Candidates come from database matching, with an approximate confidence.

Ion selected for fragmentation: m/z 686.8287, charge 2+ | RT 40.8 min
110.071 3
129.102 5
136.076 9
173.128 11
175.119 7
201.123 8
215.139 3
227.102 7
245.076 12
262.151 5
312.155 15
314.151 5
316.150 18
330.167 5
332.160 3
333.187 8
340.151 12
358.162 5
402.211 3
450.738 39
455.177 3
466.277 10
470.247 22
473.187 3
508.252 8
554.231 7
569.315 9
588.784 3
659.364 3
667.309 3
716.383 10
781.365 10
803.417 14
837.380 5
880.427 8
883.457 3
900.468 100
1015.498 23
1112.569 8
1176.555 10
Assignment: (ac)-DSLDPSFVHASR
Estimated confidence: 99%
Other possibilities: -
PTMs: acetylation on the N-terminus
Calculated monoisotopic mass: 1371.6419 Da
Explained intensity: 76%
Protein: KH domain-containing, RNA-binding, signal transduction-associated protein 2 (KHDRBS2, Q5VWX1)
Organism: Homo sapiens
Observed mass: 1371.643 Da
Residues the ladder does not order: D1-S2
Assignments: 175.119 -> y1+, 262.151 -> y2+, 333.187 -> y3+, 470.247 -> y4+, 569.315 -> y5+, 716.383 -> y6+, 803.417 -> y7+, 402.211 -> y7++, 900.468 -> y8+, 450.738 -> y8++, 1015.498 -> y9+, 508.252 -> y9++, 245.076 -> b2+, 358.162 -> b3+, 473.187 -> b4+, 340.151 -> b3-H2O+, 455.177 -> b4-H2O+, 330.167 -> a3+, 173.128 -> internal SL-CO, 201.123 -> internal SL, 314.151 -> internal PSF-H2O, 316.150 -> internal SLD, 332.160 -> internal PSF, 110.071 -> imm(H)

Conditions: In terms of species, the sample is from Homo sapiens. The peptides result from digestion with trypsin. Fragment ions were generated by HCD.